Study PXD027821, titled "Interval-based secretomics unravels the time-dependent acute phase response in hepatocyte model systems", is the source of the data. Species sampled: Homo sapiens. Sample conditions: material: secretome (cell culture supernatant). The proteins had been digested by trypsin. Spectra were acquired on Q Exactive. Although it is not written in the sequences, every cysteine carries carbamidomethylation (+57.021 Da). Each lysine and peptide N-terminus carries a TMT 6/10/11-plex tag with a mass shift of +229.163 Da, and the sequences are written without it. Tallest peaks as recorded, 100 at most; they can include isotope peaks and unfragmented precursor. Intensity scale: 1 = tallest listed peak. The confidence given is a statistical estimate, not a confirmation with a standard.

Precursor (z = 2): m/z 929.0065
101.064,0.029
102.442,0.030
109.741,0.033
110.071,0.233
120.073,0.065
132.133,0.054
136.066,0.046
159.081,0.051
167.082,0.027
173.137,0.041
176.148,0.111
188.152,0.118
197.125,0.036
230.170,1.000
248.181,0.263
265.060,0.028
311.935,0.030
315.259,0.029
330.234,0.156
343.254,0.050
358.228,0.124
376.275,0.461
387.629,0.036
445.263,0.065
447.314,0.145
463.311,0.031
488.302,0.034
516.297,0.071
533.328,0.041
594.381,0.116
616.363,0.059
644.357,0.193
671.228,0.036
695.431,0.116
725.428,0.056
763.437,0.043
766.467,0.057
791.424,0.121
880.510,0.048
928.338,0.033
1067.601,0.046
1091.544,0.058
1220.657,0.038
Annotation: 230.170 whole tag, 330.234 a1, 358.228 b1, 376.275 y1, 445.263 b2, 447.314 y2, 488.302 a3, 516.297 b3, 594.381 y3, 616.363 a4, 644.357 b4, 695.431 y4, 766.467 y5, 791.424 b5, 880.510 y6, 1091.544 b7
Candidate sequences:
- QSAQFWNATFAK: 99%
Theoretical neutral mass: 1855.9987 Da
Mass error: -0.1 ppm
Cleavages seen: 11 of 11
Protein match: Telomere-associated protein RIF1 (RIF1, Q5UIP0)
Precursor neutral mass: 1855.998 Da
Order not shown by the fragments: none